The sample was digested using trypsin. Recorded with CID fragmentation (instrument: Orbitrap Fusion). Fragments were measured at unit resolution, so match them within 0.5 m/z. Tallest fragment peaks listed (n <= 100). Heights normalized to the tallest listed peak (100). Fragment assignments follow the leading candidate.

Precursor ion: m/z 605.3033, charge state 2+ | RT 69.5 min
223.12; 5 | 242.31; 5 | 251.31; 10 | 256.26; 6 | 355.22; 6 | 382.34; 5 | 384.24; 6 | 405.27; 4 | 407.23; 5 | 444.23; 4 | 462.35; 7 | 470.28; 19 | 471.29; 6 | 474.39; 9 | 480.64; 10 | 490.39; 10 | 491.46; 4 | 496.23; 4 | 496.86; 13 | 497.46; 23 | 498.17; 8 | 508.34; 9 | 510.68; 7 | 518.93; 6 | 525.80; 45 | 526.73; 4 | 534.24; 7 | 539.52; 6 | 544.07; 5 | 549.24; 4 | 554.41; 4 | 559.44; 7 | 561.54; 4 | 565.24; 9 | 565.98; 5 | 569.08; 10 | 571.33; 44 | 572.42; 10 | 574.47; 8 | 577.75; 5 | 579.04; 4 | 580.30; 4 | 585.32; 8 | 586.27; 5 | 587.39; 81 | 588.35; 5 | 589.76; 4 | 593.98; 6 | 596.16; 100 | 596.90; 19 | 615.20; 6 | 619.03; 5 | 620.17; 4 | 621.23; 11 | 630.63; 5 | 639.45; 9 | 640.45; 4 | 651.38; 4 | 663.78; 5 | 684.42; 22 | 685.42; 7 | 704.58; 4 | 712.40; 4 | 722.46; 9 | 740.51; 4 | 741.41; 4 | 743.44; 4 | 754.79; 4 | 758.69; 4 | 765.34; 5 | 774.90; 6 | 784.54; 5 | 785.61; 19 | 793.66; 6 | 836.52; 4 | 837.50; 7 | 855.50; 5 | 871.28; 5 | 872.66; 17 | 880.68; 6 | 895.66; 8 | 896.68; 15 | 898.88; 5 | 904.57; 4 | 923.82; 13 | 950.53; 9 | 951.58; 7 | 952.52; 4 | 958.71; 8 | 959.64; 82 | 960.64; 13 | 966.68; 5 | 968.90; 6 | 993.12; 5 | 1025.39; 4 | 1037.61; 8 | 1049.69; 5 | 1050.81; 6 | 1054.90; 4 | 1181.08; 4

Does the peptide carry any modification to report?
Yes; a heavy SILAC label on R11.

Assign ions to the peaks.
{"precursor-H2O 2+": 596.16, "y9": 959.64, "y5": 571.33, "y6": 684.42, "y7": 785.61, "y4": 470.28, "y8": 872.66, "y9 13C": 960.64, "b6-H2O": 621.23, "b2": 251.31, "y9 2+": 480.64, "y5 13C": 572.42, "b7-H2O": 722.46, "b9-H2O": 950.53, "b5-H2O": 508.34, "b6": 639.45, "y6 13C": 685.42, "b8-H2O": 837.50, "y4 13C": 471.29, "y3": 355.22, "a2": 223.12, "b4-H2O": 407.23, "y2": 242.31, "b6 13C": 640.45, "b7": 740.51}

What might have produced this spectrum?
SYSSTLTDLGR(+10)
Assignment confidence: secure

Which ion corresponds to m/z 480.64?
At m/z 480.64: y9 2+, corresponding to the last 9 residues (SSTLTDLGR), charge 2+.

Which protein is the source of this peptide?
Sorbin and SH3 domain-containing protein 2 (Sorbs2, Q3UTJ2), residues 921 to 931.